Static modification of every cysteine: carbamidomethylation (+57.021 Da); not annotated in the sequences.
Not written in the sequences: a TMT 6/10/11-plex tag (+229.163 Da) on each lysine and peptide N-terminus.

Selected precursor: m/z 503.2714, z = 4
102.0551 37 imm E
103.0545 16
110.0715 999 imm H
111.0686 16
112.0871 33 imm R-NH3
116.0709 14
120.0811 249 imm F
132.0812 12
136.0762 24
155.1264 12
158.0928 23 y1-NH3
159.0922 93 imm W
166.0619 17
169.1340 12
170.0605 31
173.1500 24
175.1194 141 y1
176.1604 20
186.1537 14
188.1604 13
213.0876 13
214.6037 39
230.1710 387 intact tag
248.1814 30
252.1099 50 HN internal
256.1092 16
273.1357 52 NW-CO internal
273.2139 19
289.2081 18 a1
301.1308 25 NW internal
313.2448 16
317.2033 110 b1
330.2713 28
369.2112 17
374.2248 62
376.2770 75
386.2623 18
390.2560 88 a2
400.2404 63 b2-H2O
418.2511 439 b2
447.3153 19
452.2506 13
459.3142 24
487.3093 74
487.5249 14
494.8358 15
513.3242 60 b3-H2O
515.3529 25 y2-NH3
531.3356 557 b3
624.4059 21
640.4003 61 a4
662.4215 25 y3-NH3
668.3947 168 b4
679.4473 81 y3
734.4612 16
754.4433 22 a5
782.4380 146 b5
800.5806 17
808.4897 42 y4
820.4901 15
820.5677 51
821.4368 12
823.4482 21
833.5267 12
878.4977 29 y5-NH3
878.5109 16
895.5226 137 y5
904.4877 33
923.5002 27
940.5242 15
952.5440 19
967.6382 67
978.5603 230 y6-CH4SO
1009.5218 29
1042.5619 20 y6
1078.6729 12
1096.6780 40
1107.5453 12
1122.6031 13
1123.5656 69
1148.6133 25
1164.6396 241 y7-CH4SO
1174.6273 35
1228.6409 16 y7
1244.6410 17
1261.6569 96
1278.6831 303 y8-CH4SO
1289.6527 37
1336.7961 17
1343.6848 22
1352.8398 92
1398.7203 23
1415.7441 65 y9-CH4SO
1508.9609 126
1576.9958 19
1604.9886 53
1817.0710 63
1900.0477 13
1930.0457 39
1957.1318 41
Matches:
* STLHNWM(ox)SEFKR (0.99)
Modified residues: oxidation on M7; Elemental formula: C84[13C]8H142N22[15N]2O24S; Calculated mass: 2009.0559 Da; Protein match: SWI/SNF-related matrix-associated actin-dependent regulator of chromatin subfamily A member 5 (SMARCA5, O60264); Protein's organism: Homo sapiens; Observed mass: 2009.056 Da; Order not shown by the fragments: F10-K11

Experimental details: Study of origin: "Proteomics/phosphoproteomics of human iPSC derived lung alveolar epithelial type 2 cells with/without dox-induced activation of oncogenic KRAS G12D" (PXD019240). Sample: Homo sapiens. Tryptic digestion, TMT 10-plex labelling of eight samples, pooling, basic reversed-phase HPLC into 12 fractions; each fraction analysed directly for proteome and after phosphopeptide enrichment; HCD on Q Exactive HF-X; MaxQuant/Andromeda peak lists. Recorded for this sample: strain: iPSC line with NKX2-1 GFP and SFTPC tdTomato reporters; material: iPSC-derived alveolar epithelial type 2 cells; genotype: doxycycline-inducible KRAS G12D in AAVS1; extract: whole proteome; tmt mix: doxycycline vs vehicle. The protease used was trypsin. Acquisition was done on Q Exactive HF-X. Peaks come from MaxQuant's processed lists, in which most multiply charged fragments are given as 1+.